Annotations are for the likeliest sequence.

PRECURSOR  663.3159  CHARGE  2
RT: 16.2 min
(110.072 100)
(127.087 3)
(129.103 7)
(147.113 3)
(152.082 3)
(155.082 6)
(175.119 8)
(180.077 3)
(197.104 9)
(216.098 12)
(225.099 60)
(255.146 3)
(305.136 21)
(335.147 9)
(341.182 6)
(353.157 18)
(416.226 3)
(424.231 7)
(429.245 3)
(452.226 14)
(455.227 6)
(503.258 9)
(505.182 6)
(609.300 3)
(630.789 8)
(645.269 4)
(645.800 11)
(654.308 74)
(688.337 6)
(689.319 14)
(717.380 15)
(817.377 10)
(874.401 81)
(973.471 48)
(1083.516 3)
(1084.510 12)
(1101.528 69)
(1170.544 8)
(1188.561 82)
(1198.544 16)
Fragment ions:
- y1 +R, 175.119
- y4 +SGP, 416.226
- y5 +S, 503.258
- y7 +GQ(deam), 689.319
- y8 +Q, 817.377
- y9 +G, 874.401
- y10 +V, 973.471
- y11 +Q, 1101.528
- y12 +S, 1188.561
- b2 +HS, 225.099
- b3 +Q, 353.157
- b4 +V, 452.226
- y2-17, 255.146
- y11-18, 1083.516
- y11-17, 1084.510
- y12-18, 1170.544
- b3-18, 335.147
- a2, 197.104
- a4, 424.231
- parent-18^2, 654.308
- internal GP-28, 127.087
- internal GP, 155.082
- internal SQ, 216.098
- imm(H), 110.072
Interpretation: HSQVGQGQ(deam)SSGPR
Chance of being right: 70%
Runners-up: HSQVGQ(deam)GQSSGPR (prob. 30%)

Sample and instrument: The sample comes from Homo sapiens. The study compares the metaproteome (human and bacterial proteins) of chewing-stimulated saliva from patients with periodontitis, patients with dental caries and orally healthy individuals, with 10 subjects per group. Each saliva sample was analysed once by shotgun proteomics. Sample conditions: material: stimulated saliva; extract: LysC and trypsin digest; method: nano-LC C18 reversed phase, Q Exactive HF, top12 DDA HCD. Proteolysis: trypsin. Precursors were fragmented using HCD.